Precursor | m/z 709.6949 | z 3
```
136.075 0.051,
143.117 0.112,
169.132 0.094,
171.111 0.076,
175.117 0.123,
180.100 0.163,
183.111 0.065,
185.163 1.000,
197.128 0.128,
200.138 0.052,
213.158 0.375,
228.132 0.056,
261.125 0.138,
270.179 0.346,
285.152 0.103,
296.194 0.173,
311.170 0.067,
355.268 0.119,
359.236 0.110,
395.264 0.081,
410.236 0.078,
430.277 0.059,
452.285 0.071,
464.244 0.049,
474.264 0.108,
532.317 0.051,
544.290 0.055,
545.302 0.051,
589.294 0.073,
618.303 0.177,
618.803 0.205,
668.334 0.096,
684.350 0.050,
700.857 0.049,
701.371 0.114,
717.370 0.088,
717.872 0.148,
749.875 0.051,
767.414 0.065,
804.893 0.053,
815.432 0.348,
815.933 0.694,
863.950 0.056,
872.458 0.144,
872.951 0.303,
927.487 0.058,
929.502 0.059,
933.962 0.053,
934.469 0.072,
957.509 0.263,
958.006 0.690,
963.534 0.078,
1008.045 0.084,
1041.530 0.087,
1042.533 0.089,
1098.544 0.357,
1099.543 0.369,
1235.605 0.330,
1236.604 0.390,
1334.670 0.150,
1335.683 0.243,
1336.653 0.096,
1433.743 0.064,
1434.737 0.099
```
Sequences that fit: unknown

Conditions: Proteins were proteolysed with trypsin. Instrument used: Orbitrap Exploris 480. Fragmentation used: HCD.